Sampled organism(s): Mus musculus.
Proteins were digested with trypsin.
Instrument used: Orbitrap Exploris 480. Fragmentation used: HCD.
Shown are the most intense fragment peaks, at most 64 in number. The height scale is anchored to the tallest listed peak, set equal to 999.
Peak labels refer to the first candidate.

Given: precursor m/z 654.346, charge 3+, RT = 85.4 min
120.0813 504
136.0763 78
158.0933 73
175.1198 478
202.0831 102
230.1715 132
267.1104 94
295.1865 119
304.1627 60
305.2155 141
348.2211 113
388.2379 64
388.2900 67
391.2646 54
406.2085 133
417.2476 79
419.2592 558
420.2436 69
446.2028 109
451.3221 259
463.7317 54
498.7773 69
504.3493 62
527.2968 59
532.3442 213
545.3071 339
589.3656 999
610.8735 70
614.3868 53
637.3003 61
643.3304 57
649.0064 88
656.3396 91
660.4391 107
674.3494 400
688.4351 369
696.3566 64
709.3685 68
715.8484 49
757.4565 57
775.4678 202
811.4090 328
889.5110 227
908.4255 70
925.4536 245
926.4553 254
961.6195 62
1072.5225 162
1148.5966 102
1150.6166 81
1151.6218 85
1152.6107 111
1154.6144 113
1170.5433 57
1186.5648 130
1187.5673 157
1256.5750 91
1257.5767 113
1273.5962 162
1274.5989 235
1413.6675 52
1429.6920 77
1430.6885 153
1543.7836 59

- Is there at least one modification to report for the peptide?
  Yes, it is modified: a TMTpro tag on the N-terminus.

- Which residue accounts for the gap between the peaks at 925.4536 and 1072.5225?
  Subtraction gives 147.0689, which matches the residue mass of phenylalanine (F) (147.0684).

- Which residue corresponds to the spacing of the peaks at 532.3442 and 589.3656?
  Gap 57.0214: glycine (G), residue mass 57.0215.

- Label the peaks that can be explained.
  175.1198 y1 +R; 304.1627 y2 +E; 417.2476 y3 +L; 545.3071 y4 +Q; 674.3494 y5 +E; 811.4090 y6 +H; 406.2085 y6++; 925.4536 y7 +N; 1072.5225 y8 +F; 1186.5648 y9 +N; 1273.5962 y10 +S; 637.3003 y10++; 1429.6920 y12 +GV; 419.2592 b1 +(tmtpro)-N; 532.3442 b2 +L; 589.3656 b3 +G; 688.4351 b4 +V; 775.4678 b5 +S; 889.5110 b6 +N; 1150.6166 b8 +FN; 158.0933 y1-NH3; 527.2968 y4-H2O; 656.3396 y5-H2O; 908.4255 y7-NH3; 1256.5750 y10-NH3; 757.4565 b5-H2O; 391.2646 a1; 504.3493 a2; 660.4391 a4; 202.0831 SN internal; 267.1104 HE internal; 120.0813 imm F; 305.2155 whole tag; 926.4553 y7 13C; 1151.6218 b8 13C; 1187.5673 y9 13C; 1257.5767 y10-NH3 13C; 1274.5989 y10 13C

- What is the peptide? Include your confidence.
  (tmtpro)-NLGVSNFNHEQLER
Reliability: 0.99

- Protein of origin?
  1,5-anhydro-D-fructose reductase (Akr1e2, Q9DCT1), residues 147 to 160 (shared; other genes: 1).

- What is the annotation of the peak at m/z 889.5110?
  m/z 889.5110 is labelled b6, which refers to the first 6 residues (NLGVSN), charge 1+.

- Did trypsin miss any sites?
  Missed sites: 0.